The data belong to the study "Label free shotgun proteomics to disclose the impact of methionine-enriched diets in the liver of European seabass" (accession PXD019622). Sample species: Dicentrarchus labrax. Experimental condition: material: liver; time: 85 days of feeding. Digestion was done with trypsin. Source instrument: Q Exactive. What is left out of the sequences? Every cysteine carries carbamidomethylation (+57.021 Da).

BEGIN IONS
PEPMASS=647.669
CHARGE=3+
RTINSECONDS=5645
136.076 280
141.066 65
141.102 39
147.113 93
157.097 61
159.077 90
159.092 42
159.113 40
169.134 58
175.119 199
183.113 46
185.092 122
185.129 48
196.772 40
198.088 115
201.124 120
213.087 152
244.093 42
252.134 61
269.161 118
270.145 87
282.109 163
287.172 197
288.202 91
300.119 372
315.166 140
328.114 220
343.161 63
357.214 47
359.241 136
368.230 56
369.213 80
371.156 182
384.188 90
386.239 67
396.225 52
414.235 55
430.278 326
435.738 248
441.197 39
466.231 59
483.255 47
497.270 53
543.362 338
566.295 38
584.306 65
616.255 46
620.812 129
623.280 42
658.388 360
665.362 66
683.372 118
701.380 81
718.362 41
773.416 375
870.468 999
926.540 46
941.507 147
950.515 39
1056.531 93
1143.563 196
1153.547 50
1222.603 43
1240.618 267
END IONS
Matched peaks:
141.07 → b2-H2O
157.10 → int. GV
159.08 → b2
175.12 → y1
183.11 → int. VT-H2O
185.09 → int. PS
185.13 → int. IA
198.09 → b3-H2O
201.12 → int. VT
213.09 → int. PD
282.11 → int. PSD-H2O
287.17 → a4
288.20 → y2
300.12 → int. PSD
315.17 → b4
328.11 → int. PDD
357.21 → int. TGVV
359.24 → y3
371.16 → int. PSDA
386.24 → a5
396.23 → b5-H2O
414.24 → b5
430.28 → y4
435.74 → y8^2+
441.20 → int. PDDI
497.27 → b6-H2O
543.36 → y5
584.31 → b7-H2O
620.81 → y12^2+
658.39 → y6
683.37 → b8-H2O
701.38 → b8
773.42 → y7
870.47 → y8
941.51 → y9
1056.53 → y10
1143.56 → y11
1222.60 → y12-H2O
1240.62 → y12
Candidate: GTGVVTSVPSDAPDDIAALR (prob. 99%)
Intensity explained: 80% | Cleavages seen: 15 of 19 | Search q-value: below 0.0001 | Protein: Leucine--tRNA ligase, cytoplasmic (LOC127363473, A0A8C4GK88) | Protein positions: 502-521 | Taxon: Dicentrarchus labrax | Order taken from the database: G1-T2, G3-V4, T6-V8